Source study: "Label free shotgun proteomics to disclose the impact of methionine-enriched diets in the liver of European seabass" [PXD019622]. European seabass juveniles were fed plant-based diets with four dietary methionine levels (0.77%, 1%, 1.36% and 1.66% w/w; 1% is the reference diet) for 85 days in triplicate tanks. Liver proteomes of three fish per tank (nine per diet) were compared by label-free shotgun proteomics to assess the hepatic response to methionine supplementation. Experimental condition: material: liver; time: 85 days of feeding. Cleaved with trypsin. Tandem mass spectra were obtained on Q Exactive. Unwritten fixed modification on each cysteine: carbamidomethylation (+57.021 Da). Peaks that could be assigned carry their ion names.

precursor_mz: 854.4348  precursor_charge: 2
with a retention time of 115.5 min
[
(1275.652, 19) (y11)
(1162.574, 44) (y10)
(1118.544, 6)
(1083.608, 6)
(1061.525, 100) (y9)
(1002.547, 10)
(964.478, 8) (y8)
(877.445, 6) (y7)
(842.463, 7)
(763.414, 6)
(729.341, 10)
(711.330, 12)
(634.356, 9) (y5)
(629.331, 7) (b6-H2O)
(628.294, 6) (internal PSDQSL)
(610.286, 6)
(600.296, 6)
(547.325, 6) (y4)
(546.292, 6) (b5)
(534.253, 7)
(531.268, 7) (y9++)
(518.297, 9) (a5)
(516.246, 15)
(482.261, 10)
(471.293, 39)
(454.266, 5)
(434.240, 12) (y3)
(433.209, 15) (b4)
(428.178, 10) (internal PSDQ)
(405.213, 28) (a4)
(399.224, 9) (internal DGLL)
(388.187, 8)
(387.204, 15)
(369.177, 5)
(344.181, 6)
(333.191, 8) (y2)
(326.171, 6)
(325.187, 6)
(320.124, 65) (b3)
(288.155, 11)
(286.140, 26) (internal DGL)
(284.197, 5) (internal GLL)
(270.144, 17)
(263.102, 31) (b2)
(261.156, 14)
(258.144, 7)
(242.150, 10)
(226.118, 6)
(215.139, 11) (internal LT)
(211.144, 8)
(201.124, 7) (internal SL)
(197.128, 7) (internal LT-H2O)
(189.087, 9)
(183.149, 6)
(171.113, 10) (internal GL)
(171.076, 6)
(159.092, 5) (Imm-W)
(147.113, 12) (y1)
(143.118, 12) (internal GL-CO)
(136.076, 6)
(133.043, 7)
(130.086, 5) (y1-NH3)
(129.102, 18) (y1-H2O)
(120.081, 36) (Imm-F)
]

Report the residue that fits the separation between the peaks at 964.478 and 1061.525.
Peak-to-peak difference 97.047; matches proline (P), residue mass 97.053.

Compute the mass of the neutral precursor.
Taking the proton mass 1.00728 off the m/z and then multiplying by 2 gives 1706.855 Da.

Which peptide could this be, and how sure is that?
FDGLLTPSDQSLTWK, 0.99

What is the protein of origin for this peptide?
Apolipoprotein Ba (apoba, A0A8C4DSJ0), residues 1947 to 1961.

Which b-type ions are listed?
b2, b3, b4 and b5.